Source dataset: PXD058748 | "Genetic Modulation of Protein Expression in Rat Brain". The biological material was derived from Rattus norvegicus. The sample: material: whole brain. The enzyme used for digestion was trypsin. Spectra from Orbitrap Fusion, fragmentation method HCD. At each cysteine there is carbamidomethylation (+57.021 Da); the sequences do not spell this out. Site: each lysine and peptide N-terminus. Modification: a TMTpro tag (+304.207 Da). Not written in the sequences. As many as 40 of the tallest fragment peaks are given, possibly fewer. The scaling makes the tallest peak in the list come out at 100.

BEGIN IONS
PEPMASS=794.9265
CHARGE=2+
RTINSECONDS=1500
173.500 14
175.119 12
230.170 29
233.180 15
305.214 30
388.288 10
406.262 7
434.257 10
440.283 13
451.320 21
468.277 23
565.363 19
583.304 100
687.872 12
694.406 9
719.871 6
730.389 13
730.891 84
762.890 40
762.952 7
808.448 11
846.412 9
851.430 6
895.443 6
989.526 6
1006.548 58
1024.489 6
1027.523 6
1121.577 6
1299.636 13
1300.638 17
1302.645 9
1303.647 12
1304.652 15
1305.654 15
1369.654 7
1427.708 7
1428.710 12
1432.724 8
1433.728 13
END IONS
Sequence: YDPTNENK
Conf.: confident
Lower-ranked matches: none in contention
PTMs: only the fixed ones | Molecular formula: C57[13C]14H111N13[15N]4O23 | Share of listed intensity explained: 43% | Cleavages seen: 6 of 7 | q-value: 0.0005 | Source protein: Neuroendocrine convertase 1 (Pcsk1, P28840) | Protein positions: 200-207 | Measured neutral mass: 1587.838 Da | Residues the ladder does not order: P3-T4
Fragment ions:
- intact tag, 305.214
- a1, 440.283
- y1, 451.320
- b1, 468.277
- y2, 565.363
- b2, 583.304
- y3, 694.406
- y4, 808.448
- b5, 895.443
- y6-NH3, 989.526
- y6, 1006.548
- b6, 1024.489
- y7, 1121.577